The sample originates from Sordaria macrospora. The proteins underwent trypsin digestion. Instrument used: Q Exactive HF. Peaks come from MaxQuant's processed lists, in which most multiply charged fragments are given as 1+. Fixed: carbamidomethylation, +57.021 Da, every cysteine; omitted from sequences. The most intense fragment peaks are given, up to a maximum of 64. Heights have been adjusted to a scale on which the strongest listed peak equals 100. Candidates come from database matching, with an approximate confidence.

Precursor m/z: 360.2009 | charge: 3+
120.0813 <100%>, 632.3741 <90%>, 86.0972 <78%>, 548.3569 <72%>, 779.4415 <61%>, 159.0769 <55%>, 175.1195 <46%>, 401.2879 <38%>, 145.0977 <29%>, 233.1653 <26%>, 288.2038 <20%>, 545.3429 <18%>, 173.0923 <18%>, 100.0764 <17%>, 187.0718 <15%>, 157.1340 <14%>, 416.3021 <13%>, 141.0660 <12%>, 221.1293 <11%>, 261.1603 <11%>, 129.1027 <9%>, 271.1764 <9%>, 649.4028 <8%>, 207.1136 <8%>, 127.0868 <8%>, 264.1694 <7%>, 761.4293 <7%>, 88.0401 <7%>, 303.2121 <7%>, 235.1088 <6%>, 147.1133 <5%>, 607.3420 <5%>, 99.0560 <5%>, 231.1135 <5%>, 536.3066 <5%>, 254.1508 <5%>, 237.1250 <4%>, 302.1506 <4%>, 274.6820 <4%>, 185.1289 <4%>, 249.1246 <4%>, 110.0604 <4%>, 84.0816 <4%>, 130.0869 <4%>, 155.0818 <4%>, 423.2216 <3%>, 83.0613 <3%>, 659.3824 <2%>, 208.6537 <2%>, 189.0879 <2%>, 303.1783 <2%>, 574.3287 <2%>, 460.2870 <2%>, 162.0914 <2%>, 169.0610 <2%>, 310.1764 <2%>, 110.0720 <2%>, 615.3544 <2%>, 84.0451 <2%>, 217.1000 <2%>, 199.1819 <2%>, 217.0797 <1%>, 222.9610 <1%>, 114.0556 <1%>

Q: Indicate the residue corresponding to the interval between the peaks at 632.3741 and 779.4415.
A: Taking the difference yields 147.0674, in agreement with phenylalanine (F), residue mass 147.0684.

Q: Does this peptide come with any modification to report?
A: None.

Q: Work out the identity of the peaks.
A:
* 175.1195 = y1
* 303.2121 = y2
* 416.3021 = y3
* 208.6537 = y3^2
* 545.3429 = y4
* 632.3741 = y5
* 779.4415 = y6
* 187.0718 = b2
* 264.1694 = y4-18^2
* 615.3544 = y5-17
* 761.4293 = y6-18
* 169.0610 = b2-18
* 88.0401 = a1
* 159.0769 = a2
* 157.1340 = int AI-28
* 185.1289 = int AI
* 207.1136 = int FS-28
* 217.1000 = int FS-18
* 233.1653 = int IF-28
* 235.1088 = int FS
* 261.1603 = int IF
* 84.0451 = Imm-E-18
* 84.0816 = Imm-K-17
* 86.0972 = Imm-L/I
* 120.0813 = Imm-F

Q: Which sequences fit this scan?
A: DAIFSELKR (confidence 99%)

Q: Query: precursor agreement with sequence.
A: The m/z should be 360.2012 in theory, so the error is -0.9 ppm.

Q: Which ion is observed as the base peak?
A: At m/z 120.0813 the ion is Imm-F, which denotes the immonium ion of phenylalanine.